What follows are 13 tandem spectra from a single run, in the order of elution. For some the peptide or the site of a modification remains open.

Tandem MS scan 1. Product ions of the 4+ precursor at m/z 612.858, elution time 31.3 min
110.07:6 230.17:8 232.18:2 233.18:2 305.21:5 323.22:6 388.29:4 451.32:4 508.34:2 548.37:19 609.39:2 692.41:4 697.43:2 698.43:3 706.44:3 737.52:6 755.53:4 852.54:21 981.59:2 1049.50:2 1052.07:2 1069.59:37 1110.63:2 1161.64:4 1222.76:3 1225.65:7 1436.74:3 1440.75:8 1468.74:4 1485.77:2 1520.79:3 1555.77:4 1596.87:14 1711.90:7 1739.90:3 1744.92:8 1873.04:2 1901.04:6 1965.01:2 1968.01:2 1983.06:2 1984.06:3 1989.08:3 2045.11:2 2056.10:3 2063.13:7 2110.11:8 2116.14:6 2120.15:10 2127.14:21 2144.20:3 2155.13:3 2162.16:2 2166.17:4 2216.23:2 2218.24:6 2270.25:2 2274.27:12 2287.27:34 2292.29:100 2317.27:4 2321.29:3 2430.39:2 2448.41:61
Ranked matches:
1) (tmtpro)-K(tmtpro)N(deam)EEDENK(tmtpro)PK(tmtpro) (prob. 99%)
What each peak is:
2448.41  precursor
852.54  b_2
548.37  y_2
1596.87  y_8
1440.75  a_7
1711.90  y_9
1225.65  b_5
1901.04  b_8
737.52  b_1
305.21  tag ion
451.32  y_1
1468.74  b_7
1873.04  a_8
981.59  b_3
1110.63  b_4

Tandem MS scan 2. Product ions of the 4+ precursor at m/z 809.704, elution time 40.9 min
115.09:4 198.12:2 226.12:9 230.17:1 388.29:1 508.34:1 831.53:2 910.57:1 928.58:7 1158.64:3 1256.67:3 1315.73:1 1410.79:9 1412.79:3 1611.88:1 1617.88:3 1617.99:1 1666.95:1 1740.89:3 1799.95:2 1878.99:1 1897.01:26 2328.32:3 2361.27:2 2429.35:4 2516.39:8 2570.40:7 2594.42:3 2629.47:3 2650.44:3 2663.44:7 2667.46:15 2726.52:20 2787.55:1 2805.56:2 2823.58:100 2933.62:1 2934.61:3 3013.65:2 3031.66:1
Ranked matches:
1) VSPQPPLSTK(tmtpro)PSTAEPRPPAGEAQGK(tmtpro) (prob. 90%)
What each peak is:
1897.01  y_16
2934.61  y_23-H2O
1412.79  y_22^2+
1158.64  y_9
1256.67  b_22-NH3^2+
1799.95  y_15
1611.88  y_13
508.34  y_2
3031.66  y_24-H2O
1878.99  y_16-H2O
1315.73  y_20^2+

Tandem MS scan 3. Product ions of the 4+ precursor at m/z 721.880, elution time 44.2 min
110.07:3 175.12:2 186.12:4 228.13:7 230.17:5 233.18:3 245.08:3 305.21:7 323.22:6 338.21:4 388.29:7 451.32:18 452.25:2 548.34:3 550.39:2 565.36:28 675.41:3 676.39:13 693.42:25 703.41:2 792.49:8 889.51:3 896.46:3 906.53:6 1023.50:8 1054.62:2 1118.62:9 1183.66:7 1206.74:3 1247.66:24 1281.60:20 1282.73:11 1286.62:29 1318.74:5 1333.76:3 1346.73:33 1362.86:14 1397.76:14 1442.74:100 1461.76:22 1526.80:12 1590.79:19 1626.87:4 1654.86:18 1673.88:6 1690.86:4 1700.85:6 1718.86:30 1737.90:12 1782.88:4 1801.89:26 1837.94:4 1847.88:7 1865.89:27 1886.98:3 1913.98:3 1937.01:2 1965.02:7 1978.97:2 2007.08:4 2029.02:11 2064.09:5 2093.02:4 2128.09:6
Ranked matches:
1) (tmtpro)-MSM(diox)K(tmtpro)EVDEQM(ox)LNVQNK(tmtpro) (prob. 75%)
2) (tmtpro)-M(diox)SMK(tmtpro)EVDEQM(ox)LNVQNK(tmtpro) (prob. 10%)
What each peak is under the best match:
1346.73  b_6
1718.86  b_9
565.36  y_2
1865.89  b_10
1801.89  b_10-CH4SO
693.42  y_3
1247.66  b_5
1461.76  b_7
1590.79  b_8
451.32  y_1
676.39  y_3-NH3
2029.02  b_12-CH4SO
1118.62  b_4
792.49  y_4
1847.88  b_10-H2O
305.21  tag ion
228.13  LN internal
1700.85  b_9-H2O
2128.09  b_13-CH4SO
906.53  y_5
1318.74  a_6
1690.86  a_9
2093.02  b_12
675.41  y_3-H2O
245.08  DE internal
889.51  y_5-NH3
548.34  y_2-NH3
1978.97  b_11

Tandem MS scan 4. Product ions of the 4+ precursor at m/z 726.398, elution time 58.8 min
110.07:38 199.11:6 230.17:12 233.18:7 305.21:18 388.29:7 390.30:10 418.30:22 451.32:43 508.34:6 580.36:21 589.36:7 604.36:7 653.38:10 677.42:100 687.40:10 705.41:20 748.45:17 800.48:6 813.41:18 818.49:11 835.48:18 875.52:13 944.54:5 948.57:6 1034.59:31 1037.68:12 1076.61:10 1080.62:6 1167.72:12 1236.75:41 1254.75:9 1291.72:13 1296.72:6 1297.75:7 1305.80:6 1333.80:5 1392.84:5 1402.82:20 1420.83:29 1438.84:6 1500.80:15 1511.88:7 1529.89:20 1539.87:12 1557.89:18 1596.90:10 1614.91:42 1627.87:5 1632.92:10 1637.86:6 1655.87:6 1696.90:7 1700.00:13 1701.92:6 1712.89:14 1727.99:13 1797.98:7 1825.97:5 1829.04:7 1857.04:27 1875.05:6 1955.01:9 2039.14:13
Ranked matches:
1) (tmtpro)-TLSK(tmtpro)ES(ph)PSHGLELSAPEK(tmtpro) (prob. 60%)
2) (tmtpro)-TLSK(tmtpro)ESPS(ph)HGLELSAPEK(tmtpro) (prob. 30%)
What each peak is under the best match:
677.42  y_3
451.32  y_1
1614.91  b_10-H3PO4
1236.75  b_6-H3PO4
110.07  Imm-H
1420.83  b_8-H3PO4
1857.04  b_12-H3PO4
580.36  y_2
835.48  y_5
1557.89  b_9-H3PO4
305.21  tag ion
748.45  y_4
1500.80  b_8-H2O
1712.89  b_10
1727.99  b_11-H3PO4
1167.72  b_5
1955.01  b_12
1797.98  a_11
1655.87  b_9
1637.86  b_9-H2O
948.57  y_6
1333.80  b_7-H3PO4
1825.97  b_11
1627.87  a_9

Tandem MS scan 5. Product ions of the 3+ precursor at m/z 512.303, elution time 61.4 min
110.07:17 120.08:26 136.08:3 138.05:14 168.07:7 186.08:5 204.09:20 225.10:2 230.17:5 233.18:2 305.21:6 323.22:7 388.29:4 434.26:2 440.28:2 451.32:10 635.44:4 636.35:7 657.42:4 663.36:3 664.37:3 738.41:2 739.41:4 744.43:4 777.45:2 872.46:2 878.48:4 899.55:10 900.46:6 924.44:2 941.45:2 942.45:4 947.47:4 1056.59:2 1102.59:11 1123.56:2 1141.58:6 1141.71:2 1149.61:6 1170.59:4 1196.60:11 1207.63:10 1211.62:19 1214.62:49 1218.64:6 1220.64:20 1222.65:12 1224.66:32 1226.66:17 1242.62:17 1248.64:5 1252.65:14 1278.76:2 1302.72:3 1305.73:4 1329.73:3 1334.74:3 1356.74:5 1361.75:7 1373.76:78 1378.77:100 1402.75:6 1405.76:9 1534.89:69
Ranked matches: unidentified

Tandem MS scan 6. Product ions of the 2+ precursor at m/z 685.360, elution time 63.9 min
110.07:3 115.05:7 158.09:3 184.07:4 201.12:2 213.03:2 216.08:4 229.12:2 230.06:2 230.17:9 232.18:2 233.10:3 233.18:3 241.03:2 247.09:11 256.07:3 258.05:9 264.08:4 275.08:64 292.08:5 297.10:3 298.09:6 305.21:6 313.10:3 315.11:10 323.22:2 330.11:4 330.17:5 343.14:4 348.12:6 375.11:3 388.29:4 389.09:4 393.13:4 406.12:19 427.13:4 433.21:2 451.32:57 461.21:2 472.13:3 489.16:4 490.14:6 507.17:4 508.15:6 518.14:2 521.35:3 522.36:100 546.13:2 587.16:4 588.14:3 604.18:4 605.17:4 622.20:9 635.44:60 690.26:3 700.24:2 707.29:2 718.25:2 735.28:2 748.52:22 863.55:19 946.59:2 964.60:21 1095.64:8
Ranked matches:
1) NC(cam)MTDLLAK(tmtpro) (prob. 99%)
What each peak is:
522.36  y_2
275.08  b_2
635.44  y_3
451.32  y_1
748.52  y_4
964.60  y_6
406.12  b_3
863.55  y_5
247.09  a_2
622.20  b_5
258.05  b_2-NH3
1095.64  y_7
348.12  MTD internal
305.21  tag ion
508.15  C(cam)MTD internal
490.14  b_4-NH3
330.17  TDL internal
292.08  C(cam)M internal
393.13  C(cam)MT internal
330.11  MTD-H2O internal
507.17  b_4
604.18  b_5-H2O
389.09  b_3-NH3
605.17  b_5-NH3
489.16  b_4-H2O
264.08  C(cam)M-CO internal
375.11  C(cam)MT-H2O internal
233.10  MT internal
229.12  DL internal
735.28  b_6
461.21  MTDL internal
946.59  y_6-H2O
718.25  b_6-NH3
201.12  DL-CO internal
707.29  a_6

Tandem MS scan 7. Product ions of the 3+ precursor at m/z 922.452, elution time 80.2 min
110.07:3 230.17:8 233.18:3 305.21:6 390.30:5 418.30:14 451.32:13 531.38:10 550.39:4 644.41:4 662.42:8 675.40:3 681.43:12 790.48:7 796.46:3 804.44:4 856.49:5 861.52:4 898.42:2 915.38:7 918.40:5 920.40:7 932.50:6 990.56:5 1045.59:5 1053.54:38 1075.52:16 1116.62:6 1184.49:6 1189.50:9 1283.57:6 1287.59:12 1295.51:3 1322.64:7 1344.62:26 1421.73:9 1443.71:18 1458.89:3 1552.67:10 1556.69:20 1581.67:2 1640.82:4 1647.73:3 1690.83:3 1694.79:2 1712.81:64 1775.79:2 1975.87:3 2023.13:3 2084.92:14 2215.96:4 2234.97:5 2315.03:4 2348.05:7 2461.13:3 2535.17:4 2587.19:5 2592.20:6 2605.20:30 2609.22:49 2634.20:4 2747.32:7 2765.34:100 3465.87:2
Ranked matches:
1) (tmtpro)-LLMQAEQTSDGPDPC(cam)DMVK(tmtpro) + a sodium ion in place of a proton (+21.982 Da) (site open) (prob. 90%)
What each peak is:
2765.34  precursor
1712.81  b_13
1053.54  y_6
1443.71  b_10
2084.92  b_16
418.30  b_1
451.32  y_1
681.43  y_3
531.38  b_2
662.42  b_3
2348.05  y_18
790.48  b_4
1322.64  y_9
305.21  tag ion
990.56  b_6
390.30  a_1
2234.97  y_17
861.52  b_5
550.39  y_2
2315.03  b_18
2215.96  b_17
644.41  b_3-H2O
1975.87  y_15
796.46  y_4
1647.73  y_12
1775.79  y_13
1694.79  b_13-H2O

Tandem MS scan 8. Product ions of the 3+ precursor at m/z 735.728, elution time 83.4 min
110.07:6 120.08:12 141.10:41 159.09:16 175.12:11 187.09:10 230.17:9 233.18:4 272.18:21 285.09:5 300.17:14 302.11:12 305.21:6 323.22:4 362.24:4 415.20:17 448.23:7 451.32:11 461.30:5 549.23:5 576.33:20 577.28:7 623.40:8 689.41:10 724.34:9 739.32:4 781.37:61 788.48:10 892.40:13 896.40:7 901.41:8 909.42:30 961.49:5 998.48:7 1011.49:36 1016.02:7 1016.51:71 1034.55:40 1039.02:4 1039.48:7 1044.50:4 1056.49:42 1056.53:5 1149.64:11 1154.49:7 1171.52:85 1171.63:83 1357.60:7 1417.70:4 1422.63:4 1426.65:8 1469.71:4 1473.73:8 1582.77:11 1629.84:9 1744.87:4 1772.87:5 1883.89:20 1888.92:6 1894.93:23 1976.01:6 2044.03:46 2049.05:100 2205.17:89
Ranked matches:
1) (tmtpro)-GVDIVMDPLGGSDTAK(tmtpro) with a sodium ion in place of a proton (+21.982 Da) (unlocalised) (prob. 90%)
What each peak is:
2205.17  precursor
1171.63  y_9
1034.55  b_7
576.33  b_3
451.32  y_1
1582.77  b_13
689.41  b_4
788.48  b_5
1629.84  y_13
623.40  y_3
305.21  tag ion
961.49  y_7
461.30  b_2
362.24  b_1
1744.87  y_14
1417.70  y_11

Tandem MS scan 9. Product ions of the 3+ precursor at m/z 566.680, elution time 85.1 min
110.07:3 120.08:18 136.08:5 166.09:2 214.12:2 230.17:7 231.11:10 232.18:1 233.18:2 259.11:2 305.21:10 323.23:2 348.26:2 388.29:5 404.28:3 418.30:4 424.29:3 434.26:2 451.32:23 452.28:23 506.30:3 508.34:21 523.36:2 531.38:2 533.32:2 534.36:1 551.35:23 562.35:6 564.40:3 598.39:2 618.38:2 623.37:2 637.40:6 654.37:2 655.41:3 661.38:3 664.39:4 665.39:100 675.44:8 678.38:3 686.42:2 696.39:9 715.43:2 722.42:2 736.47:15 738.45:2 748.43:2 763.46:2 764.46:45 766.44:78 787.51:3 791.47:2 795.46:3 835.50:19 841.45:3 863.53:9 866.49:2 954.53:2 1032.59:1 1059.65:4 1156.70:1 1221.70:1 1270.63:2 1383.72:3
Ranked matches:
1) (tmtpro)-FVNVVPT(-h2o)FGK(tmtpro) (prob. 90%)
What each peak is:
665.39  b_3
764.46  b_4
451.32  y_1
452.28  b_1
551.35  b_2
508.34  y_2
835.50  y_5
120.08  Imm-F
736.47  a_4
231.11  T(-h2o)F internal
305.21  tag ion
863.53  b_5
637.40  a_3
424.29  a_1
655.41  y_3
214.12  VN internal
738.45  y_4
523.36  a_2

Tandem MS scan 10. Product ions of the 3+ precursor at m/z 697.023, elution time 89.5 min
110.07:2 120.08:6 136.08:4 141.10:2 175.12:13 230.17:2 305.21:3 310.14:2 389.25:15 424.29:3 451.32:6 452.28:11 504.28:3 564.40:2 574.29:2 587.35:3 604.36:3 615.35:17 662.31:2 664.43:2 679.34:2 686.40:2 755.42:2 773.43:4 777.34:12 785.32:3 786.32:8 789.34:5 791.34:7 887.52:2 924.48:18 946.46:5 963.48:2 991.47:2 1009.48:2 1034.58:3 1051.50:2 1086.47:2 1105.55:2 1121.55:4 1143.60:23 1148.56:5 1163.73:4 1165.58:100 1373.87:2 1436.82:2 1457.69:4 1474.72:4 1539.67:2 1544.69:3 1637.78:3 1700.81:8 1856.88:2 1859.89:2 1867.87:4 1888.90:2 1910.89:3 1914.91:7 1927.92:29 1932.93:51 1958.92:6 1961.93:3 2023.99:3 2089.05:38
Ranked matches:
1) (tmtpro)-FYPPDPAQLTEDITR and a sodium ion in place of a proton (+21.982 Da), position not fixed by the fragments (prob. 40%)
What each peak is:
2089.05  precursor
1143.60  y_10
615.35  b_2
389.25  y_3
175.12  y_1
452.28  b_1
1700.81  b_12
120.08  Imm-F
946.46  b_5
1474.72  y_13
136.08  Imm-Y
1457.69  y_13-NH3
504.28  y_4
587.35  a_2
305.21  tag ion
1637.78  y_14
424.29  a_1

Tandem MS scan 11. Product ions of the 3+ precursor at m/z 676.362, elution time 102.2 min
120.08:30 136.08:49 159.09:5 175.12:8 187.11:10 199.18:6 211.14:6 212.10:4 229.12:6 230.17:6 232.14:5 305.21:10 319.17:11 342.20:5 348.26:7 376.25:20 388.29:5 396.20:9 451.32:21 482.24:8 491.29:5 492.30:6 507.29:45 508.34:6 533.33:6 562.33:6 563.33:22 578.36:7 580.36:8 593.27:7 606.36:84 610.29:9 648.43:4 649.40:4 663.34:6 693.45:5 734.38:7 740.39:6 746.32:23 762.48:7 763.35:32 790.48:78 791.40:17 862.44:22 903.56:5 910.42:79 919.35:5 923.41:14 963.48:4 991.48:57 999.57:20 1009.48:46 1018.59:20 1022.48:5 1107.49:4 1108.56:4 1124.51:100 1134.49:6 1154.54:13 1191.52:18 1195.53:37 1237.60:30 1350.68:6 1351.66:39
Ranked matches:
1) (tmtpro)-AMVALIDVFH(ox)QYSGR (prob. 75%)
What each peak is:
1124.51  y_9
606.36  b_3
910.42  y_7
790.48  b_5
991.48  y_8-H2O
136.08  Imm-Y
1009.48  y_8
507.29  b_2
763.35  y_6
1237.60  y_10
120.08  Imm-F
746.32  y_6-NH3
1018.59  b_7
376.25  b_1
319.17  y_3
305.21  tag ion
610.29  y_5
482.24  y_4
175.12  y_1
348.26  a_1
593.27  y_5-NH3
762.48  a_5
578.36  a_3
1350.68  y_11
229.12  ID internal
232.14  y_2
342.20  LID internal
903.56  b_6
1107.49  y_9-NH3

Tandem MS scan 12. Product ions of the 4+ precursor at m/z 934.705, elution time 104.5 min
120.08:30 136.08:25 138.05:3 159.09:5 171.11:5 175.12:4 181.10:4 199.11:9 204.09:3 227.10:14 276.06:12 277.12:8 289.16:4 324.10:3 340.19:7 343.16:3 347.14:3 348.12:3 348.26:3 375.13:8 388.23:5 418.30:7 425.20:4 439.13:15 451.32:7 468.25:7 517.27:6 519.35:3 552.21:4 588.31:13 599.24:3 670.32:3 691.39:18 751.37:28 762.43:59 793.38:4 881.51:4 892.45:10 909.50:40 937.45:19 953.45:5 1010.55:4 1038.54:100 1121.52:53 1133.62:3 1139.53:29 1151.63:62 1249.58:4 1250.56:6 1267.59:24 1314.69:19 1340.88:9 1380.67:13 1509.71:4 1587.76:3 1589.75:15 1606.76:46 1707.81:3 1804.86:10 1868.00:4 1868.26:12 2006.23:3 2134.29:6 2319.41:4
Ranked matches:
1) (tmtpro)-LTGDAFELYC(cam)DVVGSPTPEIQW(ox)WYAEVNR (prob. 50%)
2) (tmtpro)-LTGDAFELYC(cam)DVVGSPTPEIQWW(ox)YAEVNR (prob. 25%)
What each peak is under the best match:
1038.54  b_7
1151.63  b_8
762.43  b_5
1121.52  y_8-H2O
1606.76  y_12
909.50  b_6
120.08  Imm-F
1139.53  y_8
751.37  y_6
136.08  Imm-Y
1267.59  y_9
937.45  y_7
1314.69  b_9
691.39  b_4
1589.75  b_11
439.13  YC(cam)D internal
227.10  PE internal
1380.67  y_10
588.31  y_5
276.06  C(cam)D internal
1804.86  y_14
199.11  PT internal
277.12  FE internal
375.13  C(cam)DV internal
340.19  PEI internal
468.25  PEIQ internal
418.30  b_1
1250.56  y_9-NH3
517.27  y_4
388.23  y_3
159.09  Imm-W
171.11  PT-CO internal
181.10  PT-H2O internal
175.12  y_1
289.16  y_2
552.21  LYC(cam)D internal
881.51  a_6
425.20  PTPE internal
1509.71  y_11
1010.55  a_7
1249.58  y_9-H2O
1133.62  b_8-H2O
1707.81  y_13
519.35  b_2
670.32  PEIQW(ox) internal
324.10  YC(cam) internal

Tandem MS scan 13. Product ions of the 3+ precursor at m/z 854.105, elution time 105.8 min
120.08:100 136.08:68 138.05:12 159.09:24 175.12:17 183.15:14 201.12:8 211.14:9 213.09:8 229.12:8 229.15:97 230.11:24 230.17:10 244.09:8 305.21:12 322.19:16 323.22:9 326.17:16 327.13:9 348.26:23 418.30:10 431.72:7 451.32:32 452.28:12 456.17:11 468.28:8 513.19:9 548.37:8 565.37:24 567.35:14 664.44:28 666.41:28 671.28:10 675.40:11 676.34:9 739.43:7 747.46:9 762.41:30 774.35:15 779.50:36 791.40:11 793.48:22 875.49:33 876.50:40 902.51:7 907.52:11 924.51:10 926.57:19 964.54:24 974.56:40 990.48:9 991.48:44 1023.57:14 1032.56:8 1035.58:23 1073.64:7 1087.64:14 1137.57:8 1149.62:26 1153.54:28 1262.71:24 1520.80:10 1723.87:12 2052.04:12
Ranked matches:
1) (tmtpro)-IESLEFLDEM(ox)ELLEQLMR with an M+2 precursor (prob. 55%)
What each peak is:
120.08  Imm-F
876.50  b_5
175.12  y_1
1023.57  b_6
305.21  tag ion
418.30  b_1
747.46  b_4
676.34  y_5
902.51  y_7

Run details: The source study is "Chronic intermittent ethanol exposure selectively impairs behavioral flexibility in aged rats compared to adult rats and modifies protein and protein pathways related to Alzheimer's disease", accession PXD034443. Sample species: Rattus norvegicus. Conditions of this sample: material: hippocampus; time: young adult (8 weeks old at start); tmt mix: ethanol gavage and water gavage rats; fraction: 24. Enzymatic digestion was performed using trypsin. The peptides were measured on Q Exactive HF.